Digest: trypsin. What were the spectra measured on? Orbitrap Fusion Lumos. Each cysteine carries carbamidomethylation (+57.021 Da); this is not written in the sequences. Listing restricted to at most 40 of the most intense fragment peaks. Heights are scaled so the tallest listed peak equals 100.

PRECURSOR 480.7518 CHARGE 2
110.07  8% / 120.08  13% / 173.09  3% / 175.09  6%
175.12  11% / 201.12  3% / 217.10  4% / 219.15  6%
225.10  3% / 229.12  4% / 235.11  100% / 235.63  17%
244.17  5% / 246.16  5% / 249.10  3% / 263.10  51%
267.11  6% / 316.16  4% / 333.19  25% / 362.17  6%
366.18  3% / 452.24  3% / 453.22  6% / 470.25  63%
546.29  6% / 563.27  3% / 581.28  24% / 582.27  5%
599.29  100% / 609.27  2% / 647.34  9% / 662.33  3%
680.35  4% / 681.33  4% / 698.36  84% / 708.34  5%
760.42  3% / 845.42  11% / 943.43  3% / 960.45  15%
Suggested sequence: EALTSTNPK
Assignment confidence: probable, 90%
Chemical formula: C40H69N11O16 | Calculated monoisotopic mass: 959.4924 Da | Precursor error: -3.5 ppm | Matched intensity: 4% | Bonds covered: 4 of 8 | Stretches of unproven order: E1-A2, S5-N7, P8-K9
Explained peaks: 244.17 y2 | 546.29 y5 | 647.34 y6 | 760.42 y7 | 173.09 a2
Likely interfering peptide: DFVEHSAR (2+), giving 175.12 y1 | 246.16 y2 | 263.10 b2 | 333.19 y3 | 362.17 b3 | 470.25 y4 | 599.29 y5 | 698.36 y6 | 845.42 y7